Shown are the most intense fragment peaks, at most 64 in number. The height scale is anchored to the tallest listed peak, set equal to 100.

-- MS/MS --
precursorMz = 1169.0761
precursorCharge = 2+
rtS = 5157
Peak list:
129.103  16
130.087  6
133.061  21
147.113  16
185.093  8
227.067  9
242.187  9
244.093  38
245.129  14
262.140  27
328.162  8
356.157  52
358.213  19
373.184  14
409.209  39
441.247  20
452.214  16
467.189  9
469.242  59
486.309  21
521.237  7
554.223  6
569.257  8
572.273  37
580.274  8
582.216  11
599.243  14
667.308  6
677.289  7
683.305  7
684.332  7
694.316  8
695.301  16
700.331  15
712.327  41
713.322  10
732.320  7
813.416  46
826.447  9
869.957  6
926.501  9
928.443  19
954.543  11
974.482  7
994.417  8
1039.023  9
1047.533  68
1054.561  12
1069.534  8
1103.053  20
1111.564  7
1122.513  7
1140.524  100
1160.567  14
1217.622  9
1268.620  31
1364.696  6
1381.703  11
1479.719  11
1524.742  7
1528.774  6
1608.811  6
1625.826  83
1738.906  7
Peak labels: 147.113 y1, 262.140 y2, 409.209 y3, 572.273 y4, 700.331 y5, 813.416 y6, 928.443 y7, 1140.524 y9, 1268.620 y10, 1381.703 y11, 1528.774 y12, 1625.826 y13, 1738.906 y14, 869.957 y14++, 1047.533 y18++, 1111.564 y19++, 244.093 b2, 599.243 b6, 712.327 b7, 1069.534 b10, 1524.742 b14, 129.103 y1-H2O, 130.087 y1-NH3, 683.305 y5-NH3, 1122.513 y9-H2O, 1608.811 y13-NH3, 1039.023 y18-NH3++, 1103.053 y19-NH3++, 227.067 b2-NH3, 467.189 b5-H2O, 582.216 b6-NH3, 694.316 b7-H2O, 695.301 b7-NH3, 684.332 a7, 1160.567 prec-NH3++, 185.093 internal-PS, 242.187 internal-LK, 245.129 internal-PF, 356.157 internal-PSGN, 358.213 internal-LPF, 469.242 internal-PSGNL, 486.309 internal-PFLK, 554.223 internal-QYFD, 569.257 internal-PDDIQ, 732.320 internal-PDDIQY
Leading candidate: DQPSGNLPFLKPDDIQYFDK, probability 0.99
Mods: none; Calculated monoisotopic mass: 2336.1325 Da; Mass error: +2.2 ppm; Share of listed intensity explained: 83%; Cleavages seen: 15 of 19; Protein match: Splicing factor 3B subunit 1 (SF3B1, O75533)

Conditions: Derived from Homo sapiens. Sample details: material: bladder tissue; method: LC-MS/MS, Q Exactive HF. The technique used to fragment the peptides was HCD.